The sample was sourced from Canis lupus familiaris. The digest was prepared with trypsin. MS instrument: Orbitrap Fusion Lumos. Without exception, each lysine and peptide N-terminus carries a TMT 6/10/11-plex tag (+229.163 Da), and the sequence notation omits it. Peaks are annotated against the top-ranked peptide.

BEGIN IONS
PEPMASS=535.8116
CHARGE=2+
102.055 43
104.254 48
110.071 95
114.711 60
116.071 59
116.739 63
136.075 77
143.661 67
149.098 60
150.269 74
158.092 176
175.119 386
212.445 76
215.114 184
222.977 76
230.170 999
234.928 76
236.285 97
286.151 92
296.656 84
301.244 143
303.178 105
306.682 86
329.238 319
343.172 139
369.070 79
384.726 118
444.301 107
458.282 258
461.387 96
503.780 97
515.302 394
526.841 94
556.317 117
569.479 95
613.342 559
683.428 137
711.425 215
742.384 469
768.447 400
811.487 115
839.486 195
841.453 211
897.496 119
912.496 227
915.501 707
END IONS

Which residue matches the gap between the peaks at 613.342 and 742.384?
The spacing comes out at 129.042. That corresponds to glutamate (E), residue mass 129.043.

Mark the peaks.
175.119 -> y1 +R, 303.178 -> y3 +AG, 556.317 -> y6 +PVG, 613.342 -> y7 +G, 742.384 -> y8 +E, 329.238 -> b1 +V, 458.282 -> b2 +E, 515.302 -> b3 +G, 711.425 -> b5 +PV, 768.447 -> b6 +G, 839.486 -> b7 +A, 158.092 -> y1-17, 215.114 -> y2-17, 286.151 -> y3-17, 343.172 -> y4-17, 301.244 -> a1, 683.428 -> a5, 811.487 -> a7, 102.055 -> E immonium, 230.170 -> cleaved tag

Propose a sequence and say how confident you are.
VEGPVGAGR
Estimated probability: 99%

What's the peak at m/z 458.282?
mz=458.282; ion=b2; description=the first 2 residues (VE), charge 1+

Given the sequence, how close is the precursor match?
The theoretical value, m/z 535.8114, yields a relative error of +0.3 ppm.

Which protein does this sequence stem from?
Paralemmin 3 (A0A8C0T4T6), residues 445 to 453; number of other genes with the same peptide: 1.